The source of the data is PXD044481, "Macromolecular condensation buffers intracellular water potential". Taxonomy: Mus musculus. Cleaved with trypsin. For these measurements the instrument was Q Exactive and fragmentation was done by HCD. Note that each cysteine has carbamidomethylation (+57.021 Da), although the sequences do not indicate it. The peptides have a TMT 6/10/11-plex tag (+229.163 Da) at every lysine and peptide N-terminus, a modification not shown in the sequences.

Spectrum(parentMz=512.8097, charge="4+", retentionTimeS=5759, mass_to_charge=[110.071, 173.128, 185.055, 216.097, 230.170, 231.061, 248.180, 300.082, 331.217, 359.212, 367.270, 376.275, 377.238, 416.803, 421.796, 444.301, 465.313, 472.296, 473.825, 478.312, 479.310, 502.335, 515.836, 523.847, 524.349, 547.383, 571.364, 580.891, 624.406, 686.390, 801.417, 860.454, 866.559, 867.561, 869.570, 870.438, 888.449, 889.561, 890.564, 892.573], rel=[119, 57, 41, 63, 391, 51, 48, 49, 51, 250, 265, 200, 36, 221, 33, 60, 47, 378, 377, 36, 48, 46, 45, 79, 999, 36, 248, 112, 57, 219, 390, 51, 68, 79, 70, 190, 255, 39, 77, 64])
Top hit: ELVDDSITNVKK - 0.99
Modifications: only the fixed ones | Theoretical neutral mass: 2047.2134 Da | Mass error: -1.8 ppm | Taxon: Mus musculus | Residues the ladder does not order: none
Fragment annotation: y1+ at 376.275, y2++ at 367.270, y3++ at 416.803, y4++ at 473.825, y5++ at 524.349, y6++ at 580.891, y7++ at 624.406, b1+ at 359.212, b2+ at 472.296, b3+ at 571.364, b4+ at 686.390, b5+ at 801.417, b6+ at 888.449, y4-NH3++ at 465.313, y5-NH3++ at 515.836, b6-H2O+ at 870.438, a1+ at 331.217, a2+ at 444.301, a6+ at 860.454, internal TN at 216.097, internal DD at 231.061, cleaved tag at 230.170